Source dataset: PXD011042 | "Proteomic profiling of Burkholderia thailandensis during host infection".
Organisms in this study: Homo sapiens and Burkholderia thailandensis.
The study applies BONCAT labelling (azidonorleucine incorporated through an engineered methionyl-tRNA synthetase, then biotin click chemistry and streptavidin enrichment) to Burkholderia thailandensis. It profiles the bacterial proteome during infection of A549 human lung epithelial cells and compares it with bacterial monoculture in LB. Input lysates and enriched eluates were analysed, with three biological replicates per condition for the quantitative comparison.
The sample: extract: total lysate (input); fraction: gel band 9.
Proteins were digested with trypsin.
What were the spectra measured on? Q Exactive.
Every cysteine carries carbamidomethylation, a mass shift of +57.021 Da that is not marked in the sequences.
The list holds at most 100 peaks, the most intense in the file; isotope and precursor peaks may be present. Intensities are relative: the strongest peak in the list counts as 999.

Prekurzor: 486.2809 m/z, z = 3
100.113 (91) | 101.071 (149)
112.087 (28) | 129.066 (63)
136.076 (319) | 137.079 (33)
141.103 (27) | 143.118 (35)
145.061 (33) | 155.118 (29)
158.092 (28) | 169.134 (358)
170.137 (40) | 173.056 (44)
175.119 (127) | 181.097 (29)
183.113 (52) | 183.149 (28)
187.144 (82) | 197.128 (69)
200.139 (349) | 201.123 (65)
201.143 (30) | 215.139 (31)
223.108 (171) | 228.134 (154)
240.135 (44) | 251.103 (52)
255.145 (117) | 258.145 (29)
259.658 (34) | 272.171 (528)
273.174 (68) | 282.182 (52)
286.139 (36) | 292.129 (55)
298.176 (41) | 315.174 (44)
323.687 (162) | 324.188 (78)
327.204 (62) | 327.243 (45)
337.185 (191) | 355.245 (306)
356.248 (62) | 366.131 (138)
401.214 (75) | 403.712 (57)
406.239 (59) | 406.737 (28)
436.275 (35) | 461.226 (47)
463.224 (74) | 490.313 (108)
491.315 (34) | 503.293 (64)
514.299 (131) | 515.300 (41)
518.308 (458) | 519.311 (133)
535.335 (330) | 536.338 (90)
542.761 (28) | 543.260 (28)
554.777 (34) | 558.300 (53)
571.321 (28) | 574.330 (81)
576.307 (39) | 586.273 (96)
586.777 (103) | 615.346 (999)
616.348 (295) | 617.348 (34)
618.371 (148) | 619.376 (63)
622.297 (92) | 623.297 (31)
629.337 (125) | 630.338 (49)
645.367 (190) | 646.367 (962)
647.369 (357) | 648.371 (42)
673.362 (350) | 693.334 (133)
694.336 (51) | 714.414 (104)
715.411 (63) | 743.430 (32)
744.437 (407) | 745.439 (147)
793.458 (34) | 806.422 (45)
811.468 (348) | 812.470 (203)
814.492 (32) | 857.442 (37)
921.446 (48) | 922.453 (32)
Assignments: y(1) (175.12) | y(2) (272.17) | y(3) (401.21) | y(4) (514.30) | y(5) (615.35) | y(6) (714.41) | y(7) (811.47) | y(7)^2 (406.24) | b(3) (355.25) | b(4) (518.31) | b(4)^2 (259.66) | b(5) (646.37) | b(5)^2 (323.69) | y(1)-NH3 (158.09) | y(2)-NH3 (255.15) | y(7)-H2O (793.46) | b(5)-NH3 (629.34) | b(5)-NH3^2 (315.17) | a(4) (490.31) | a(5) (618.37) | internal PV-CO (169.13) | internal VT-H2O (183.11) | internal TI-CO (187.14) | internal PV (197.13) | internal VT (201.12) | internal TI (215.14) | internal YQ (292.13) | internal PVT (298.18) | immonium Q (101.07) | immonium R-NH3 (112.09) | immonium Y (136.08) | immonium Y isotope (137.08) | internal PV-CO isotope (170.14) | y(2) isotope (273.17) | b(5)^2 isotope (324.19) | b(3) isotope (356.25) | y(7)^2 isotope (406.74) | a(4) isotope (491.32) | y(4) isotope (515.30) | b(4) isotope (519.31) | y(5) isotope (616.35) | y(5) 2nd isotope (617.35) | a(5) isotope (619.38) | b(5)-NH3 isotope (630.34) | b(5) isotope (647.37) | b(5) 2nd isotope (648.37) | y(6) isotope (715.41) | y(7) isotope (812.47)
Peptide: RVVYQPVTIEPR
Confidence in the match: firm
Cleavages seen: 9 of 11
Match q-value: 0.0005
Source protein: NADH-quinone oxidoreductase subunit C (nuoC, Q2SZN3)
Species: Burkholderia thailandensis
Precursor neutral mass: 1455.821 Da
Order taken from the database: R1-V3